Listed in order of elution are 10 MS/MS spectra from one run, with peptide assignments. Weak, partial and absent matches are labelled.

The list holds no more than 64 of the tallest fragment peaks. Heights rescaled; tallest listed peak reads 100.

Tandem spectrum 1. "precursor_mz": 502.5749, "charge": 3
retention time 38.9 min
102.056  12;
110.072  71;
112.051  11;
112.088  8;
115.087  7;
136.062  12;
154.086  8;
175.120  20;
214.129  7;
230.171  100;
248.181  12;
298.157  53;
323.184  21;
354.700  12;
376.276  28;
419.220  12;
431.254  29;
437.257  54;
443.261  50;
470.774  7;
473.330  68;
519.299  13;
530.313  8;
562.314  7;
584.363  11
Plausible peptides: none found
Observed mass: 1504.703 Da

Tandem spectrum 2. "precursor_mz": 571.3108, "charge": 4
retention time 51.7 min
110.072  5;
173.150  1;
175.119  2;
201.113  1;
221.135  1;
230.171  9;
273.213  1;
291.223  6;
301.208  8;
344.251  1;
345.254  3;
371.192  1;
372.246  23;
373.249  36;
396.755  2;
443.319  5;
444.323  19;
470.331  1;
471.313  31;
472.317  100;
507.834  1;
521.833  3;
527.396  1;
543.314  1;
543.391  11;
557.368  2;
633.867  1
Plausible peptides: none found
Observed mass: 2281.214 Da

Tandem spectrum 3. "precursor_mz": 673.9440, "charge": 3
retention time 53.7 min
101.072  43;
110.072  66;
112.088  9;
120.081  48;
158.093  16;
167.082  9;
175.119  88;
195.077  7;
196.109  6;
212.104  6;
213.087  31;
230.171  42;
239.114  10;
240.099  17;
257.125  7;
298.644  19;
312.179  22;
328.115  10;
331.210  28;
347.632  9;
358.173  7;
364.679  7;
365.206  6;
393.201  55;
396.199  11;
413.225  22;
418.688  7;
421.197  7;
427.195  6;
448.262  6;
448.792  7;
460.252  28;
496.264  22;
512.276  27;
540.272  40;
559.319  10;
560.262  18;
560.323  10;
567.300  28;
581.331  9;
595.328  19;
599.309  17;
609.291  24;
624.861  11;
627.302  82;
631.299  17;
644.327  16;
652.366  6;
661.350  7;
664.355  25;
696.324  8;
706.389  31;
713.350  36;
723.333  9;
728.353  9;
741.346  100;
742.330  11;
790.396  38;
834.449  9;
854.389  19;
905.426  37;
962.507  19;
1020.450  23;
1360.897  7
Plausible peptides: unknown
Observed mass: 2018.810 Da

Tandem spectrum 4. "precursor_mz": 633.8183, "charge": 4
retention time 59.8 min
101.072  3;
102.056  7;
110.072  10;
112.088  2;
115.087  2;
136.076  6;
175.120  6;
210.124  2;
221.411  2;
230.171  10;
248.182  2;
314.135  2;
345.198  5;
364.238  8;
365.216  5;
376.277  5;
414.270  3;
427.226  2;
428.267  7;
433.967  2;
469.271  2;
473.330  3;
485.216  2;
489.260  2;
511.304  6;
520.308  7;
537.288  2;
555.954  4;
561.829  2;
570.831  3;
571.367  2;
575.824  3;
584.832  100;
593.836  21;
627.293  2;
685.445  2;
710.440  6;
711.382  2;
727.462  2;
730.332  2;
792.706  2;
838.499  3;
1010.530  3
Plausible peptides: unknown
Observed mass: 2531.244 Da

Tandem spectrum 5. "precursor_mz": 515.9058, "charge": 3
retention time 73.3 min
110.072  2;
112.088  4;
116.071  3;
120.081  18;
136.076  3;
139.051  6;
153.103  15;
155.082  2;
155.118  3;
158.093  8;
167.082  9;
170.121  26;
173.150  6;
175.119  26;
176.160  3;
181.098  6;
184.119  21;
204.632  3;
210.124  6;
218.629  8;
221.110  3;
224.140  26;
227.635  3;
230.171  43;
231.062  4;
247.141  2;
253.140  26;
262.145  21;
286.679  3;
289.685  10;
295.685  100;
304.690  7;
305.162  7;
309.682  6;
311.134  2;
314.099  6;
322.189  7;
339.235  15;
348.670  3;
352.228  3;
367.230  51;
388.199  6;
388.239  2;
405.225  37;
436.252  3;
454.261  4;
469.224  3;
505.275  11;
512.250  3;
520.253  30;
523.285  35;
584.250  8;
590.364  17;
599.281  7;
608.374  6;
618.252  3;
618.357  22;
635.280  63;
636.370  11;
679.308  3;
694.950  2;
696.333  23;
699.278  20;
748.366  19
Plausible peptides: none found
Observed mass: 1544.696 Da

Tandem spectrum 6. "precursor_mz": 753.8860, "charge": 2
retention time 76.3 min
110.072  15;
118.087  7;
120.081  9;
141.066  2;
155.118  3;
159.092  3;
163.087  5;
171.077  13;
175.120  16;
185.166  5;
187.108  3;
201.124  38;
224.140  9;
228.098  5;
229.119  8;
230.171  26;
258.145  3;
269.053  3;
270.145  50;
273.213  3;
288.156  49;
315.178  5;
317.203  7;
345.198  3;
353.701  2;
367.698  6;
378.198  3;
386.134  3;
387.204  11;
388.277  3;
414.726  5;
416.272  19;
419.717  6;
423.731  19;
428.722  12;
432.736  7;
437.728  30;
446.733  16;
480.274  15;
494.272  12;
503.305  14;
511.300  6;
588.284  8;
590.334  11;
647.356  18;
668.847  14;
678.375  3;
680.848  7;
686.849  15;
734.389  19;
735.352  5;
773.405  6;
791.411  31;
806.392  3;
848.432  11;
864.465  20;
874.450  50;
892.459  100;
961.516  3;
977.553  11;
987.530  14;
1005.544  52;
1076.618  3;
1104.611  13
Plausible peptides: no peptide assigned
Observed mass: 1505.757 Da

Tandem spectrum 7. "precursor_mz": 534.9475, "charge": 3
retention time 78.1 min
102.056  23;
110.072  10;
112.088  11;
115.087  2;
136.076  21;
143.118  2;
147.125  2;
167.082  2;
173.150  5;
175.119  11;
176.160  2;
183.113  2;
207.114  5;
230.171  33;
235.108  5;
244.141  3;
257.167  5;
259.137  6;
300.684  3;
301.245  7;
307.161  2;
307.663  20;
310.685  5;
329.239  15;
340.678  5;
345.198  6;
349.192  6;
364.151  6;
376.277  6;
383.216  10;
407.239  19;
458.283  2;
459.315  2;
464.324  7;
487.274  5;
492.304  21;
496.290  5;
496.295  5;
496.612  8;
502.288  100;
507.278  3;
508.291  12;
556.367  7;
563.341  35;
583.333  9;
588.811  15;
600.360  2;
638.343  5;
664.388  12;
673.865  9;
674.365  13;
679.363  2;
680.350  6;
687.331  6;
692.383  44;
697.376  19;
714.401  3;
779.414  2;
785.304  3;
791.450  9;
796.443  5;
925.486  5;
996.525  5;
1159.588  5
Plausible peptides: {"[+229.1629]-VYAEVNSLRS[+79.9663]R": 0.90, "[+229.1629]-VYAEVNS[+79.9663]LRSR": 0.05}
The doubt is over which residue is modified.
Precursor error: +4.8 ppm
Bonds covered: 6 of 10
Source protein: Casein kinase II subunit alpha' (Csnk2a2, O54833)
Observed mass: 1601.821 Da
Fragment matches (top candidate):
102.056  23 = immonium E;
110.072  10 = unassigned;
112.088  11 = immonium R-NH3;
115.087  2 = unassigned;
136.076  21 = immonium Y;
143.118  2 = unassigned;
147.125  2 = unassigned;
167.082  2 = unassigned;
173.150  5 = unassigned;
175.119  11 = y1;
176.160  2 = unassigned;
183.113  2 = unassigned;
207.114  5 = YA-CO internal;
230.171  33 = whole tag;
235.108  5 = YA internal;
244.141  3 = y2-H3PO4;
257.167  5 = y4-H3PO4++;
259.137  6 = unassigned;
300.684  3 = y5-H3PO4++;
301.245  7 = a1;
307.161  2 = unassigned;
307.663  20 = unassigned;
310.685  5 = unassigned;
329.239  15 = b1;
340.678  5 = unassigned;
345.198  6 = unassigned;
349.192  6 = unassigned;
364.151  6 = YAE internal;
376.277  6 = unassigned;
383.216  10 = unassigned;
407.239  19 = y7-H3PO4++;
458.283  2 = unassigned;
459.315  2 = unassigned;
464.324  7 = unassigned;
487.274  5 = unassigned;
492.304  21 = b2;
496.290  5 = unassigned;
496.295  5 = unassigned;
496.612  8 = unassigned;
502.288  100 = precursor-H3PO4+++;
507.278  3 = y9-H3PO4++;
508.291  12 = unassigned;
556.367  7 = unassigned;
563.341  35 = b3;
583.333  9 = unassigned;
588.811  15 = y10-H3PO4++;
600.360  2 = y5-H3PO4;
638.343  5 = unassigned;
664.388  12 = a4;
673.865  9 = unassigned;
674.365  13 = unassigned;
679.363  2 = unassigned;
680.350  6 = unassigned;
687.331  6 = unassigned;
692.383  44 = b4;
697.376  19 = unassigned;
714.401  3 = y6-H3PO4;
779.414  2 = unassigned;
785.304  3 = unassigned;
791.450  9 = b5;
796.443  5 = unassigned;
925.486  5 = unassigned;
996.525  5 = unassigned;
1159.588  5 = unassigned

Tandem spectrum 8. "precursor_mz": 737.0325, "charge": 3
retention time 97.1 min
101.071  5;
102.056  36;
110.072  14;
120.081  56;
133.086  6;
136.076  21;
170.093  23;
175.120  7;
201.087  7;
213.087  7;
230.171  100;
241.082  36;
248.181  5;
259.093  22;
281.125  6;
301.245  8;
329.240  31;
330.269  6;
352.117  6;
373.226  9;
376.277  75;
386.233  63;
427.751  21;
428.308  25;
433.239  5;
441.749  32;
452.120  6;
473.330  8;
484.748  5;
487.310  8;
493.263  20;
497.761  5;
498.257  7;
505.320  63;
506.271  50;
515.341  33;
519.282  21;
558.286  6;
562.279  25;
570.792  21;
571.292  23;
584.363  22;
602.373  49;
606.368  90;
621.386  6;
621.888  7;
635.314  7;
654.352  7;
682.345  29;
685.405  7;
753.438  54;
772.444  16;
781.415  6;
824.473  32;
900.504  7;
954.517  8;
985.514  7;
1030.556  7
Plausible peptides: no peptide assigned
Observed mass: 2208.076 Da

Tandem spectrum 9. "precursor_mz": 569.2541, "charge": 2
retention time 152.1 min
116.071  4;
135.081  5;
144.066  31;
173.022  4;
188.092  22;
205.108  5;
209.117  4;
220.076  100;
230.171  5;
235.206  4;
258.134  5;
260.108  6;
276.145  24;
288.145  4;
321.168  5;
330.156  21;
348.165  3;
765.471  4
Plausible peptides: unassigned
Observed mass: 1136.494 Da

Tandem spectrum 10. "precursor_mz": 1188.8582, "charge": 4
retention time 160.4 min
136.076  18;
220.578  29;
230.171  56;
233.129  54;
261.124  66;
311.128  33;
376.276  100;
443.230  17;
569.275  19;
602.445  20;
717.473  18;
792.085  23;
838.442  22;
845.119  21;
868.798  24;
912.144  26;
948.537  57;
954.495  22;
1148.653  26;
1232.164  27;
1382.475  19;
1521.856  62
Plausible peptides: no reliable match
Observed mass: 4751.404 Da

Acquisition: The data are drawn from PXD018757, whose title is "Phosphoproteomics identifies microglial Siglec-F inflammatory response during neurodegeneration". The sample material stems from Mus musculus. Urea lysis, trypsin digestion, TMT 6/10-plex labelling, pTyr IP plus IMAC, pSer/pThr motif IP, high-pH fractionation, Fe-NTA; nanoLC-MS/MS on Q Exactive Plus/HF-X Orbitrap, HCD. The proteins were cleaved with trypsin. For these spectra the fragmentation method was HCD.